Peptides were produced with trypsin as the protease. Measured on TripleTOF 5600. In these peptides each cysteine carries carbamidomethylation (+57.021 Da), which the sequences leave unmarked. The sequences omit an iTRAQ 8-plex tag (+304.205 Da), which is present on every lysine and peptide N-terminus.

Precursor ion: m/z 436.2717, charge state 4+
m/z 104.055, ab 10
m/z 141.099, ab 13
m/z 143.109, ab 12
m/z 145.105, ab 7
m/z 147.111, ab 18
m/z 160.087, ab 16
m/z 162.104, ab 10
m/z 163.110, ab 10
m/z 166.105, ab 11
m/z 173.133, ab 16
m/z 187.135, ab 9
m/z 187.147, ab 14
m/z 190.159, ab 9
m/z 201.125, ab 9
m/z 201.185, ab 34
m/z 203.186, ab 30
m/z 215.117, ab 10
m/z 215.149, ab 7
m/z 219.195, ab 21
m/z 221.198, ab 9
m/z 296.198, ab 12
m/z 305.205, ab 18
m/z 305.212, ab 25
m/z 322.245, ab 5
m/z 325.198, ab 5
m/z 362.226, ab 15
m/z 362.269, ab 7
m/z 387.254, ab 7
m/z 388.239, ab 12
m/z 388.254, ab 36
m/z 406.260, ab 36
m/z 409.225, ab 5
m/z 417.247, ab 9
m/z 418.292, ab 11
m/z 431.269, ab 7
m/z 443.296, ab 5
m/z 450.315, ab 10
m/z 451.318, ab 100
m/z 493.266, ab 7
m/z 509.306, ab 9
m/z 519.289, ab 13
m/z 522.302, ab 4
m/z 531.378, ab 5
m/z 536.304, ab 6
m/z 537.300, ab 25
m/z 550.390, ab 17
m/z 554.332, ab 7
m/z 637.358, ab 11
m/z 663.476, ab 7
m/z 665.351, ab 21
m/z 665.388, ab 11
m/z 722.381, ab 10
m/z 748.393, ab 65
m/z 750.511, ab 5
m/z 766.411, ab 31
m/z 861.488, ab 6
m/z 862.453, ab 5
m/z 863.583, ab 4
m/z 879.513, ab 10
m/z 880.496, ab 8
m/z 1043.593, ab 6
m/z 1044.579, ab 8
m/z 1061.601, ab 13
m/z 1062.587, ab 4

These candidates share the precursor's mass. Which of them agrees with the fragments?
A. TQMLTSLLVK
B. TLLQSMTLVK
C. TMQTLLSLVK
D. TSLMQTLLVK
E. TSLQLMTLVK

Result: C, TMQTLLSLVK. A count of matched b and y ions gives 6 for A, 4 for B, 9 for C, 4 for D and 4 for E.

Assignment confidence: 0.99
Ion assignments: 451.318 (y1+), 748.393 (b4-H2O+), 406.260 (b1+), 766.411 (b4+), 305.212 (whole tag), 537.300 (b2+), 665.351 (b3+), 550.390 (y2+), 1061.601 (b7-H2O+), 519.289 (b2-H2O+), 637.358 (a3+), 104.055 (immonium M), 201.125 (LS internal), 509.306 (a2+), 663.476 (y3+), 861.488 (b5-H2O+), 750.511 (y4+), 862.453 (b5-NH3+), 863.583 (y5+), 1062.587 (b7-NH3+)